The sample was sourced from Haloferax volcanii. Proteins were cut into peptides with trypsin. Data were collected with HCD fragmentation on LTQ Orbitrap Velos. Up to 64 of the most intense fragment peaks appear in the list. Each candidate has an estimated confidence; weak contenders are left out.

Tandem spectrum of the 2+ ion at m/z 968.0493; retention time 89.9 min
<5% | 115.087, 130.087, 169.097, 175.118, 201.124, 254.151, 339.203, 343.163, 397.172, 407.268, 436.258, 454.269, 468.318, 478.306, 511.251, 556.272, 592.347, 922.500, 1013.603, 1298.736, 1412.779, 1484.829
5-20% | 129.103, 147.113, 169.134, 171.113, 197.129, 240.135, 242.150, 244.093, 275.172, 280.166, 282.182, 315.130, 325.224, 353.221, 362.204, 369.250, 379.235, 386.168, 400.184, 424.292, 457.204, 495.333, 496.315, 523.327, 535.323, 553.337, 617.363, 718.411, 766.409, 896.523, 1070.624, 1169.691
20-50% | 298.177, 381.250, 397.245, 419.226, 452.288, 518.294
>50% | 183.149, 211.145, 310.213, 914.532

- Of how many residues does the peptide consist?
  Number of residues: 21.

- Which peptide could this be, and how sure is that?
  PLVAAANEVGVPVTVVGSGAK - very high

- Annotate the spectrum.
  y_1-H2O at 129.103, y_1-NH3 at 130.087, y_1 at 147.113, internal VP-CO at 169.134, internal VA at 171.113, a_2 at 183.149, internal VP at 197.129, y_2-NH3 at 201.124, b_2 at 211.145, internal VAA at 242.150, internal NE at 244.093, internal GVP at 254.151, y_3 at 275.172, internal PVT-H2O at 280.166, internal PVT at 298.177, b_3 at 310.213, internal ANE at 315.130, internal NEV at 343.163, internal VGVP at 353.221, y_4 at 362.204, b_4 at 381.250, internal AANE at 386.168, internal VPVT at 397.245, internal NEVG at 400.184, y_5 at 419.226, a_5 at 424.292, b_5 at 452.288, a_6 at 495.333, internal PVTVV at 496.315, y_6 at 518.294, b_6 at 523.327, internal PVTVVG at 553.337, y_7 at 617.363, y_8 at 718.411, b_8 at 766.409, y_10-H2O at 896.523, y_10 at 914.532, b_10 at 922.500, y_11 at 1013.603, y_12 at 1070.624, y_13 at 1169.691, y_14 at 1298.736, y_15 at 1412.779